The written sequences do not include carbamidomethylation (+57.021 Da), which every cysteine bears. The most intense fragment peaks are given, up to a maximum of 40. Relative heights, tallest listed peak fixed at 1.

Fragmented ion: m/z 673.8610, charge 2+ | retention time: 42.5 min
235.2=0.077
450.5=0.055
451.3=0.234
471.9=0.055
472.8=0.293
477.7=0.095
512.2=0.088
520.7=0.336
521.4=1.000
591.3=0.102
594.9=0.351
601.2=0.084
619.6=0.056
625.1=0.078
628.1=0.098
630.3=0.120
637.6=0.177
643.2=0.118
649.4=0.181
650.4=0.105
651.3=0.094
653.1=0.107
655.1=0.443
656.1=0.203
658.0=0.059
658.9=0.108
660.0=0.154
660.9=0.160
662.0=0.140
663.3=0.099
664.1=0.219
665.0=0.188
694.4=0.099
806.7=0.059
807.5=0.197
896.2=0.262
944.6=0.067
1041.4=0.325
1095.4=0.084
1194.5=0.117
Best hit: SAFPHLQDAQVK(+6), 99%
PTMs: a heavy SILAC label on K12
Elemental formula: C54[13C]6H93N17O18
Error: -0.8 ppm
Matched intensity: 51%
Bonds covered: 9 of 11
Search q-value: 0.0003
Protein's organism: Mus musculus
Precursor neutral mass: 1345.707 Da
Stretches of unproven order: Q7-D8, A9-Q10
Assigned peaks:
451.3 y4
694.4 y6 +QD
807.5 y7 +L
944.6 y8 +H
472.8 y8++
1041.4 y9 +P
521.4 y9++
594.9 y10++ +F
630.3 y11++ +A
653.1 b6
896.2 b8 +QD
1095.4 b10 +AQ
1194.5 b11 +V
235.2 y2-NH3
625.1 a6
512.2 a5 or y9-H2O++

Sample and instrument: The origin of the sample is Mus musculus. The protein sample was treated with trypsin for digestion. Instrument: LTQ Orbitrap. Fragments were measured at unit resolution, so match them within 0.5 m/z.